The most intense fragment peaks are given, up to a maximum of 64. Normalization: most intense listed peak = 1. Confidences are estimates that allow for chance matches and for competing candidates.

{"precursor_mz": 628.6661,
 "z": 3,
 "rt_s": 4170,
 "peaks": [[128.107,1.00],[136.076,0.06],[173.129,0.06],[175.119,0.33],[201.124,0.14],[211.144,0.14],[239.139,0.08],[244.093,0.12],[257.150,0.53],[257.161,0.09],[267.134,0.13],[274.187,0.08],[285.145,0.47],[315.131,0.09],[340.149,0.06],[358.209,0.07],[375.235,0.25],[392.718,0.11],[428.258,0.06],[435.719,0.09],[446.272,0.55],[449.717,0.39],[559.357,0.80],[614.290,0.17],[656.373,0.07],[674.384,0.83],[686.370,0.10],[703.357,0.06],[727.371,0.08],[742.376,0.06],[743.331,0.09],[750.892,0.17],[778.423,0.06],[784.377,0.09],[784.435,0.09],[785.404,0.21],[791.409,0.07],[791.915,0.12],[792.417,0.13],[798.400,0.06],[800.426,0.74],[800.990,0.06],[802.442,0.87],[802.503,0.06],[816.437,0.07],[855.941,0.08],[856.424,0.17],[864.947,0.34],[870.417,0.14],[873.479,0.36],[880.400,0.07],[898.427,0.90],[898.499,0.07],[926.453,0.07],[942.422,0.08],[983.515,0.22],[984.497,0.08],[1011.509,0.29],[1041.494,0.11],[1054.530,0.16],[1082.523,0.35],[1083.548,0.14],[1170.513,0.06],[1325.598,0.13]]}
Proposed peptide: [Acetyl]-LEVERDNLAQDLATVR
How sure: 99%
Intensity explained: 78% | From protein: Glial fibrillary acidic protein (GFAP, P14136) | Protein's organism: Homo sapiens | Residues whose order the peaks leave open: R5-D6
Peak annotations:
mz,ion
128.107,a1
173.129,internal TV-CO
175.119,y1
201.124,internal TV
244.093,internal QD
257.150,a2
257.161,y2-NH3
267.134,b2-H2O
274.187,y2
285.145,b2
315.131,internal AQD
358.209,y3-NH3
375.235,y3
392.718,y7-H2O++
428.258,y4-H2O
446.272,y4
449.717,b7++
559.357,y5
656.373,y6-H2O
674.384,y6
686.370,y12++
742.376,y13-NH3++
750.892,y13++
784.377,b6
784.435,y7-H2O
791.915,y14-NH3++
792.417,y14-NH3++ iso1
800.426,y14++
802.442,y7
855.941,y15-H2O++
864.947,y15++
873.479,y8
898.427,b7
983.515,a8
1011.509,b8

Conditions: The sample was taken from Homo sapiens. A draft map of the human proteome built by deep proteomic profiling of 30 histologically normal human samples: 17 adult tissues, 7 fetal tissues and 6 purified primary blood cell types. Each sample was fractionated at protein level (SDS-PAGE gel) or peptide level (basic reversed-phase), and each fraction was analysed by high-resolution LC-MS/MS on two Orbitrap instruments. Sample details: clinical group: histologically normal; time: adult; material: spinal cord; extract: SDS-PAGE gel protein fractionation; method: gel fractionation, LTQ Orbitrap Elite; fraction: 14. Proteins were cut into peptides with trypsin. Fragmentation was done with HCD.